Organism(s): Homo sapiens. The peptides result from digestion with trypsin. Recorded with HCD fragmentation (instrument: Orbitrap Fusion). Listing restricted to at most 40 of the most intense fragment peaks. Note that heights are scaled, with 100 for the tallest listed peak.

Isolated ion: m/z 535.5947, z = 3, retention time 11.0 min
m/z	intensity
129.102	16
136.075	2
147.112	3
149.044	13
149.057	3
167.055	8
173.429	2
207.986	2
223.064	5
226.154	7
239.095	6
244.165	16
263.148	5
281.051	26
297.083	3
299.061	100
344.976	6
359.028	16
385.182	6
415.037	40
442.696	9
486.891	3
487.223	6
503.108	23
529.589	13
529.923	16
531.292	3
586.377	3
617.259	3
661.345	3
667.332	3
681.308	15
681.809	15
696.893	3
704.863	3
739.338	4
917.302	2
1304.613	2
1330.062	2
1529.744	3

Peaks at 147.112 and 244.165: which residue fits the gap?
The observed gap, 97.053, agrees with the residue mass of proline (P), 97.053.

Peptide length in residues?
A total of 13 residues.

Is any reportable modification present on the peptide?
Modifications to report: none.

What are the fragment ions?
y1 +K: 147.11
y2 +P: 244.17
b4++: 263.15
b6++ +ED: 385.18
b7++ +D: 442.70
b10++ +ADY: 617.26
b11++ +K: 681.31
y1-H2O: 129.10
y2-H2O: 226.15
parent-H2O+++: 529.59
parent-NH3+++: 529.92
Y immonium: 136.08
b11++ iso1: 681.81

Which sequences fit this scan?
RPRDEDDADYKPK
Posterior probability: 99%